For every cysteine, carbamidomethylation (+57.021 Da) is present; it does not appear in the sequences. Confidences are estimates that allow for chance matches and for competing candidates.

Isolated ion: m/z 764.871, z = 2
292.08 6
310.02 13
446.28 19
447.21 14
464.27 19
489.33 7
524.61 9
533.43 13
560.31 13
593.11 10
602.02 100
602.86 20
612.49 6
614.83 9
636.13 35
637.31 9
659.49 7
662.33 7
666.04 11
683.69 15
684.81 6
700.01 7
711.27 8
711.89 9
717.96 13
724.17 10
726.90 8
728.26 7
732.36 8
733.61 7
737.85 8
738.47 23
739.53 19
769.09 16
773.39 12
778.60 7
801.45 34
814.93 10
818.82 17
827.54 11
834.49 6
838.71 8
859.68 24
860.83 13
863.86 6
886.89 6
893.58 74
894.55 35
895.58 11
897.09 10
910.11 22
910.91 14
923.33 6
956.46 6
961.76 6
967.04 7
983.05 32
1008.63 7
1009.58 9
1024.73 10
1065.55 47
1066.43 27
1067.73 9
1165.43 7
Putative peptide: YYHGDHPVANSLR 99%
Calculated mass: 1527.7219 Da; Intensity explained: 47%; Cleavage: one end was not made by the enzyme; Order not shown by the fragments: N10-R13
Annotation: 602.02 [y(11)^2], 893.58 [y(8)], 1065.55 [y(10)], 894.55 [y(8) iso1], 636.13 [b(5)], 1066.43 [y(10) iso1], 738.47 [y(7)-H2O], 464.27 [b(3)], 446.28 [b(3)-H2O], 683.69 [y(12)^2], 533.43 [y(10)^2], 560.31 [y(5)], 773.39 [b(6)], 637.31 [b(5) iso1], 1008.63 [y(9)], 659.49 [y(6)], 489.33 [y(4)]

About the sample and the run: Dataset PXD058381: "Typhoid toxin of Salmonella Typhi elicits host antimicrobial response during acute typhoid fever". The sample was taken from Homo sapiens. The sample: material: blood plasma, immunodepleted of 14 abundant proteins. Digestion: trypsin. Instrument = LTQ Orbitrap Elite; fragmentation = CID. Low-resolution MS/MS; allow 0.5 m/z on fragment masses.